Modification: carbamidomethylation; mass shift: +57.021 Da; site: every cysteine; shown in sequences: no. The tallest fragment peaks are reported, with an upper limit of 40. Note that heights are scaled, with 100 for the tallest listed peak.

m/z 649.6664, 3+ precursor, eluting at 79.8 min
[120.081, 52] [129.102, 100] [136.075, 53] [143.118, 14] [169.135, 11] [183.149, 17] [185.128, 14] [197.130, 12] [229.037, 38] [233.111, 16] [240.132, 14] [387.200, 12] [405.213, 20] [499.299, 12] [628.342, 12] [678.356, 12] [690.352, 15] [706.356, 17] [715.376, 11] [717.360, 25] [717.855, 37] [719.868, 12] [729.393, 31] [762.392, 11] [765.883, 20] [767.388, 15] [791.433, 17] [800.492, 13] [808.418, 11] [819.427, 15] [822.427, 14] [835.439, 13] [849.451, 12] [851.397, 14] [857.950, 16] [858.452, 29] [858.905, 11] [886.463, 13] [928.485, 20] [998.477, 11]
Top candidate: KEFPGFLENQKDPLAVD [90%]
Modified residues: none
Explained intensity: 35%
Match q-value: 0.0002
Protein: Protein S100-A10 (S100A10, P60903)
Protein positions: 37-53
Precursor neutral mass: 1945.977 Da
Order not shown by the fragments: K1-F3, P4-F6, E8-D12, V16-D17
Peaks accounted for: 120.081: imm F, 233.111: y2, 240.132: b2-H2O, 387.200: b3-H2O, 405.213: b3, 706.356: b6, 717.360: b12(2+), 717.855: b12(2+) iso1, 765.883: b13(2+), 819.427: b7, 822.427: b14(2+), 857.950: b15(2+), 858.452: b15(2+) iso1

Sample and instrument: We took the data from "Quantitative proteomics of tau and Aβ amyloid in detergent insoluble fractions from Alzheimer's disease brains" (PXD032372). Sample origin: Homo sapiens. 1% sarkosyl extraction of frontal cortex, 100,000g pellet, trypsin or Lys-N digestion, stable isotope labelled standards, label-free LC-MS/MS on Orbitrap. The sample: material: frontal cortex; clinical group: Alzheimer's disease. The proteins underwent Lys-N digestion. Setup: Orbitrap Eclipse, HCD.